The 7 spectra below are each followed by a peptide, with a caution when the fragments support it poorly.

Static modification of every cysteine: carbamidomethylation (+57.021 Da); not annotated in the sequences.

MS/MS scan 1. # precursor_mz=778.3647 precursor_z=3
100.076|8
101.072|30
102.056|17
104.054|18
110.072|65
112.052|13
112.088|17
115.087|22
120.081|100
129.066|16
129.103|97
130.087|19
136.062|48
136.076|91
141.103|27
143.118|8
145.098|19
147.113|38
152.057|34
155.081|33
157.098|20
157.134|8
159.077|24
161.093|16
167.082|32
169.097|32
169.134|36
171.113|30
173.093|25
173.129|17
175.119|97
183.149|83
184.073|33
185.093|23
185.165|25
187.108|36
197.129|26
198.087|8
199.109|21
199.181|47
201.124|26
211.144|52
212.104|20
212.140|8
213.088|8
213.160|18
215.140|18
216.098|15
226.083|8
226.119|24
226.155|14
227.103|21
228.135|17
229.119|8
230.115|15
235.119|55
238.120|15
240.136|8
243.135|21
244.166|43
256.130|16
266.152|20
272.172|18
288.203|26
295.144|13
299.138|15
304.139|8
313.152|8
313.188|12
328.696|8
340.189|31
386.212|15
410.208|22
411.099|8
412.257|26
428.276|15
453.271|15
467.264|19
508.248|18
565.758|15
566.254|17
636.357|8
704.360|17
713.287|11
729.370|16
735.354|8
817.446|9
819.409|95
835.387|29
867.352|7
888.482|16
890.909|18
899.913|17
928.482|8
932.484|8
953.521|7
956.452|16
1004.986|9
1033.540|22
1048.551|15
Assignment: ATTGTGTGSASQT[Phospho]VTIPCHHIR - speculative, 20%; ATTGTGTGS[Phospho]ASQTVTIPCHHIR - speculative, 15%; ATTGTGTGSAS[Phospho]QTVTIPCHHIR - speculative, 15%; ATTGTGT[Phospho]GSASQTVTIPCHHIR - speculative, 10%
Fragment ions under the best match:
175.119	y1
288.203	y2
819.409	y6
410.208	y6^2
932.484	y7
1033.540	y8
173.093	b2
835.387	y14-NH3^2
155.081	b2-H2O
256.130	b3-H2O
313.152	b4-H2O
145.098	a2
101.072	immonium Q
110.072	immonium H
112.088	immonium R-NH3

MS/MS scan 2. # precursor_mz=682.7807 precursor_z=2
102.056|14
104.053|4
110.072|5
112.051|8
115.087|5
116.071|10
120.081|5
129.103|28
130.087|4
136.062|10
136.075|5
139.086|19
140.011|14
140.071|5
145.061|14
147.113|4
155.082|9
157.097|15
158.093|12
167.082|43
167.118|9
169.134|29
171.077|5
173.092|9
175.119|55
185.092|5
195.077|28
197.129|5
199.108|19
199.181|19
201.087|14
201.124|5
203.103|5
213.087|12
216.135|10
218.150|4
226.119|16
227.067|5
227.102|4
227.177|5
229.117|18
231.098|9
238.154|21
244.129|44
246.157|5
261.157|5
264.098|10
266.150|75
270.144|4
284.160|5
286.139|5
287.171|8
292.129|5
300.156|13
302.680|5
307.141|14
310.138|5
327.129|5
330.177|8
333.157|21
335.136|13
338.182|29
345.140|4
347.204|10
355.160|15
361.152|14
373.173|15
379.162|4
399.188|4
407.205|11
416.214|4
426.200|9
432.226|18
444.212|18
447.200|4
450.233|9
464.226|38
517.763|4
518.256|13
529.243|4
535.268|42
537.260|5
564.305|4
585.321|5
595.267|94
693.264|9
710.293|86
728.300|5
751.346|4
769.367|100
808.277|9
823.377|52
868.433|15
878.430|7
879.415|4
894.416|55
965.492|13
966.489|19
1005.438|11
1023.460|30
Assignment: SGVEAIDMGS[Phospho]YR - firm, 99%
Matched intensity: 41%
Source protein: Uncharacterized protein (NCU09017, Q7S0R6)
Residues: 646-657
Order not shown by the fragments: S1-G2, D7-S10
Fragment ions:
175.119	y1
338.182	y2
808.277	y6
145.061	b2
244.129	b3
373.173	b4
444.212	b5
158.093	y1-NH3
407.205	y3-H3PO4
464.226	y4-H3PO4
595.267	y5-H3PO4
710.293	y6-H3PO4
823.377	y7-H3PO4
894.416	y8-H3PO4
1023.460	y9-H3PO4
226.119	b3-H2O
355.160	b4-H2O
426.200	b5-H2O
216.135	a3
416.214	a5
286.139	GVE internal
300.156	VEA internal
102.056	immonium E
104.053	immonium M
136.075	immonium Y

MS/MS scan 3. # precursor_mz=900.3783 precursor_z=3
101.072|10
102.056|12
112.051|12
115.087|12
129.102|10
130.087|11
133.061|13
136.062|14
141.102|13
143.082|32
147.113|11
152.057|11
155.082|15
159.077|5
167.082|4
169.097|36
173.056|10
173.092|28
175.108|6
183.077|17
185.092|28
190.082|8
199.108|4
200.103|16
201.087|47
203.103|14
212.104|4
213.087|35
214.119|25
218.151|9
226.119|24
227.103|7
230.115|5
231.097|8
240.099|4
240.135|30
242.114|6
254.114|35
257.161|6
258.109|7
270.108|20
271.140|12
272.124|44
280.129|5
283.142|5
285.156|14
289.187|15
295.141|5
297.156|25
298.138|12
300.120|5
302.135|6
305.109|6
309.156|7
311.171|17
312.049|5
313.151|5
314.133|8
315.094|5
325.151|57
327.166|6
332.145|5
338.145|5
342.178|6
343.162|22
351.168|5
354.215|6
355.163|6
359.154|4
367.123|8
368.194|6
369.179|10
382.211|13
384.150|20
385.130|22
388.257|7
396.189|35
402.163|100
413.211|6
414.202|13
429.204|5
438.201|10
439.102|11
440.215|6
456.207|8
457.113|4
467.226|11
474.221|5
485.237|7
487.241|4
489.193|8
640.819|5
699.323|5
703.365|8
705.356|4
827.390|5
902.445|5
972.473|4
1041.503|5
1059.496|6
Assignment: EAAAAAQAGT[Phospho]PTTSHSHQEINGSPDGN - speculative, 25%; EAAAAAQAGTPTTSHS[Phospho]HQEINGSPDGN - speculative, 15%; EAAAAAQAGTPTTSHSHQEINGS[Phospho]PDGN - speculative, 15%; EAAAAAQAGTPTTS[Phospho]HSHQEINGSPDGN - speculative, 15%
Fragment ions under the best match:
133.061	y1
190.082	y2
305.109	y3
402.163	y4
489.193	y5
201.087	b2
272.124	b3
343.162	b4
414.202	b5
485.237	b6
173.056	y2-NH3
384.150	y4-H2O
183.077	b2-H2O
254.114	b3-H2O
325.151	b4-H2O
396.189	b5-H2O
467.226	b6-H2O
102.056	a1
173.092	a2
214.119	AAA internal
242.114	GSP internal
270.108	PDG internal
271.140	AAQ internal
285.156	ING internal
300.120	SPD internal
342.178	AAAQ internal
101.072	immonium Q

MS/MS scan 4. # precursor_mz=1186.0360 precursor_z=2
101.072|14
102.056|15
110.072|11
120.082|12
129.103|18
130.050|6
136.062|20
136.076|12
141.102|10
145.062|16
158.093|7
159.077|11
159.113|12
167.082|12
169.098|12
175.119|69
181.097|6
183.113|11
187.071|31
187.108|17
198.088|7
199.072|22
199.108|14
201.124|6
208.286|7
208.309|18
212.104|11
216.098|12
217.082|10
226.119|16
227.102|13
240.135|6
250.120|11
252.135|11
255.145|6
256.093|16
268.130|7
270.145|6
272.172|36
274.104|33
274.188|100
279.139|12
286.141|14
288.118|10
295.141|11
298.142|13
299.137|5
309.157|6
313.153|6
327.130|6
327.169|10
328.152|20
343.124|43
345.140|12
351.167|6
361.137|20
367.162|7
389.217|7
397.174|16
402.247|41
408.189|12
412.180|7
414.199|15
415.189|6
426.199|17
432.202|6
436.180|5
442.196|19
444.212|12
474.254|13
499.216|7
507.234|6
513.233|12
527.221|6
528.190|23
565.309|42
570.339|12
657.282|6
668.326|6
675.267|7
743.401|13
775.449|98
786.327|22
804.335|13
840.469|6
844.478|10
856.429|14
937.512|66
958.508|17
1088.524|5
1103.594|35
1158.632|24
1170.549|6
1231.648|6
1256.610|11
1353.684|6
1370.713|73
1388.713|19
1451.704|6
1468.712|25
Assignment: SGESVGTGEVPDSLNS[Phospho]PIYQVR - good, 90%
Matched intensity: 55%
Source protein: ZIP metal ion transporter (NCU00029, Q7RY76)
Residues: 284-305
Order not shown by the fragments: S1-G2, V5-E9, V10-D12, S13-S16, P17-I18
Fragment ions:
175.119	y1
274.188	y2
402.247	y3
565.309	y4
775.449	y6
1256.610	y10
145.062	b2
274.104	b3
361.137	b4
804.335	b9
158.093	y1-NH3
844.478	y7-H3PO4
958.508	y8-H3PO4
1158.632	y10-H3PO4
1370.713	y12-H3PO4
256.093	b3-H2O
343.124	b4-H2O
442.196	b5-H2O
499.216	b6-H2O
657.282	b8-H2O
786.327	b9-H2O
159.077	GT internal
159.113	SV-CO internal
169.098	SV-H2O internal
183.113	SL-H2O internal
187.071	GE internal
187.108	SV internal
198.088	GTG-H2O internal
199.072	ES-H2O internal
201.124	SL internal
216.098	GTG internal
217.082	ES internal
268.130	GEV-H2O internal
286.141	GEV internal
288.118	TGE internal
345.140	GTGE internal
101.072	immonium Q
102.056	immonium E
136.076	immonium Y

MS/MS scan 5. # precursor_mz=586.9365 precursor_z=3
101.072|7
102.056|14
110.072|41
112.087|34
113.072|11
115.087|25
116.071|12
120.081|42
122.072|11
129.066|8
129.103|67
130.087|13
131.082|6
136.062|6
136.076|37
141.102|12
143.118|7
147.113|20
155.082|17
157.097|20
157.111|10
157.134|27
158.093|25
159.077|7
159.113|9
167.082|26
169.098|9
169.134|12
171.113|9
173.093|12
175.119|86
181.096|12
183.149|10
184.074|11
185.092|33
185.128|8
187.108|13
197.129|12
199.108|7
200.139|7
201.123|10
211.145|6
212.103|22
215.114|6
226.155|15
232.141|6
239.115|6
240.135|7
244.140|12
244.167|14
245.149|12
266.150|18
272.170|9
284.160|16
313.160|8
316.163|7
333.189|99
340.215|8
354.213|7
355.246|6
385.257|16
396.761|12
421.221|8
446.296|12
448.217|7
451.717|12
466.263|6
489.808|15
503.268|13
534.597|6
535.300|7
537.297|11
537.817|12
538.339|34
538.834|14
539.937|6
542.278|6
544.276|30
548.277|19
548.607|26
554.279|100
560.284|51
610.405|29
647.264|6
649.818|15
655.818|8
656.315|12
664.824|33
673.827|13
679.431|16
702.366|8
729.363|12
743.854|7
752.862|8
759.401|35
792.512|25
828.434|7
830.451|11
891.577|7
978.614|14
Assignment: RSS[Phospho]SCSVRPTLDTGR - tentative, 45%; RSSSCS[Phospho]VRPTLDTGR - speculative, 20%; RSSS[Phospho]CSVRPTLDTGR - speculative, 20%; RS[Phospho]SSCSVRPTLDTGR - speculative, 5%
Source protein: Protein SDS23 (NCU02358, Q7S4W8)
Residues: 517-531
Fragment ions under the best match:
175.119	y1
232.141	y2
333.189	y3
448.217	y4
759.401	y7
244.140	b2
158.093	y1-NH3
215.114	y2-NH3
316.163	y3-NH3
544.276	y5-NH3
752.862	y14-H3PO4^2
313.160	b3-H3PO4
647.264	b6-H3PO4
451.717	b8-H3PO4^2
664.824	b12-H3PO4^2
743.854	b14-H3PO4^2
554.279	precursor-H3PO4^3
112.087	immonium R-NH3

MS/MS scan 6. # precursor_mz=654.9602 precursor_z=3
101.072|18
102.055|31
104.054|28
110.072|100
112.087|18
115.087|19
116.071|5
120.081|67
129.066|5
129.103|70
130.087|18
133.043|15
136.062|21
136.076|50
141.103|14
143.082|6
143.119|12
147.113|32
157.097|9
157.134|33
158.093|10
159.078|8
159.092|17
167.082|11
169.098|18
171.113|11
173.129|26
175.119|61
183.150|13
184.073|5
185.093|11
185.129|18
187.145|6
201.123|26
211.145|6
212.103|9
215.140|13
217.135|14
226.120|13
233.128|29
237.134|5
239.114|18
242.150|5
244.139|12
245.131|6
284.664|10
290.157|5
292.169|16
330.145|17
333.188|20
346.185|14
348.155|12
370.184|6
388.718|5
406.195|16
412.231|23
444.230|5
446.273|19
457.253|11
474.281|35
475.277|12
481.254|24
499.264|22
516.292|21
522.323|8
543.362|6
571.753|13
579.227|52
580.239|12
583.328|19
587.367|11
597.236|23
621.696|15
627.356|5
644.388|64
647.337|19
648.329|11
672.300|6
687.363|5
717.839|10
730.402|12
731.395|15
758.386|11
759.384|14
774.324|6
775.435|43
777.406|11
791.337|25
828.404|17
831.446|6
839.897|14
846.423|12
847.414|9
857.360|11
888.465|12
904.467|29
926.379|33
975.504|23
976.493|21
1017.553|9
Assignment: RGSS[Phospho]FCGGVSGTFHLGTR - tentative, 55%; RGS[Phospho]SFCGGVSGTFHLGTR - tentative, 40%
Source protein: mRNA stability protein (NCU02932, Q7SHH2)
Residues: 135-152
Fragment ions under the best match:
175.119	y1
333.188	y3
446.273	y4
583.328	y5
292.169	y5^2
730.402	y6
831.446	y7
888.465	y8
975.504	y9
158.093	y1-NH3
370.184	b4-H3PO4
791.337	b8-H3PO4
499.264	TFHL internal
110.072	immonium H
112.087	immonium R-NH3
120.081	immonium F
133.043	immonium C(cam)

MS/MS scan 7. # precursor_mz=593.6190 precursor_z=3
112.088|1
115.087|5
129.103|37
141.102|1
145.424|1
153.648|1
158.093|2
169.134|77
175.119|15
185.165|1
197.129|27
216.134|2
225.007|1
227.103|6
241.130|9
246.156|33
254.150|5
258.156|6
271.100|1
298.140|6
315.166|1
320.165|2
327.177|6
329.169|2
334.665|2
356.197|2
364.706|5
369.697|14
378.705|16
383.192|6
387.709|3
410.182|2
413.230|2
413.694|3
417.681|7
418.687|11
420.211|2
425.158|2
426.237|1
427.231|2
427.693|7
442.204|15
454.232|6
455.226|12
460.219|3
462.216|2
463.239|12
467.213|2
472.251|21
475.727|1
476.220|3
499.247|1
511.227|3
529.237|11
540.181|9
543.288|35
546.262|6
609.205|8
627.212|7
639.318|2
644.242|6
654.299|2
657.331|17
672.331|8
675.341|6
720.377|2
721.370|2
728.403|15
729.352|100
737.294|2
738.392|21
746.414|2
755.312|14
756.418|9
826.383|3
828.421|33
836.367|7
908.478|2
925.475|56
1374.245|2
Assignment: TRS[Phospho]DSKVPVGEAPEAR - firm, 98%
Matched intensity: 77%
Source protein: Cell wall biogenesis protein phosphatase Ssd1 (gul-1, Q1K842)
Residues: 1295-1310
Order not shown by the fragments: T1-R2, P13-E14
Fragment ions:
175.119	y1
246.156	y2
472.251	y4
543.288	y5
672.331	y6
729.352	y7
828.421	y8
925.475	y9
463.239	y9^2
258.156	b2
425.158	b3
540.181	b4
627.212	b5
755.312	b6
427.693	b7^2
476.220	b8^2
654.299	b12^2
158.093	y1-NH3
455.226	y4-NH3
241.130	b2-NH3
327.177	b3-H3PO4
442.204	b4-H3PO4
529.237	b5-H3PO4
609.205	b5-H2O
657.331	b6-H3PO4
737.294	b6-H2O
329.169	b6-H3PO4^2
836.367	b7-H2O
378.705	b7-H3PO4^2
418.687	b7-H2O^2
427.231	b8-H3PO4^2
467.213	b8-H2O^2
169.134	VP-CO internal
197.129	VP internal
216.134	SK internal
227.103	PE internal
254.150	PVG internal
298.140	EAP internal
383.192	PVGE internal
454.232	PVGEA internal
112.088	immonium R-NH3

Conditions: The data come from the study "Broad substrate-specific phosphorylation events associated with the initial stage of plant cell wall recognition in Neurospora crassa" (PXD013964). Species: Neurospora crassa. The proteins were cleaved with trypsin. The mass spectrometer used for acquisition was Q Exactive.